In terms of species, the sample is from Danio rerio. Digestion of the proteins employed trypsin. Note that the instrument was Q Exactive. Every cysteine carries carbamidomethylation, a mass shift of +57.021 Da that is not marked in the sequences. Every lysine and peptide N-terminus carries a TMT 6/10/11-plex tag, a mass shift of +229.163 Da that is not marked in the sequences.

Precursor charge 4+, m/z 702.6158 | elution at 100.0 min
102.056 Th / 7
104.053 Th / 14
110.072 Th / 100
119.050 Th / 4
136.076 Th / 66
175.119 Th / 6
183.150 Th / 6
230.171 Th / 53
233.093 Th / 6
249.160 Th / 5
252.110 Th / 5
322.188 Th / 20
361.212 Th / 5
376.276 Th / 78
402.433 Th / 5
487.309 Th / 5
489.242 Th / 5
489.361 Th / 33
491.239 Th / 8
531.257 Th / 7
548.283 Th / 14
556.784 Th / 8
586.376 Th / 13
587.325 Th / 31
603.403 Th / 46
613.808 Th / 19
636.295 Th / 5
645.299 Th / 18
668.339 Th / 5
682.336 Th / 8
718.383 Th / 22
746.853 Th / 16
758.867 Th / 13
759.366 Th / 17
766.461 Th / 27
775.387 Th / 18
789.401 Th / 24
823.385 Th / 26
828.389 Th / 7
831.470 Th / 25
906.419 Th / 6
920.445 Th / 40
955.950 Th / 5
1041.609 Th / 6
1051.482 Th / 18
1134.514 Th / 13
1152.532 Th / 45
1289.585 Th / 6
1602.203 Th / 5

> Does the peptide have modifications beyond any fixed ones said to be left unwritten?
None.

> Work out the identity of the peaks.
376.276	y1 +K
489.361	y2 +L
603.403	y3 +N
766.461	y4 +Y
587.325	b3 +IED
789.401	b5 +MA
920.445	b6 +M
1051.482	b7 +M
1152.532	b8 +T
1289.585	b9 +H
645.299	b9(2+)
758.867	b11(2+) +LN
823.385	b12(2+) +E
586.376	y3-NH3
1134.514	b8-H2O
636.295	b9-H2O(2+)
906.419	b14-H2O(2+)
955.950	b15-H2O(2+)
233.093	internal MT
102.056	imm E
104.053	imm M
110.072	imm H
136.076	imm Y
230.171	intact tag
759.366	b11(2+)+i

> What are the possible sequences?
1. IEDMAMMTHLNEPSVLYNLK	99%
Likely interfering peptide: MIADDHSLNHEYLPILGLPEFR, 4+, precursor 703.12. Ions: y1 175.119, y2 322.188, y4 548.283, b5 775.387, y7 831.470, y9 1041.609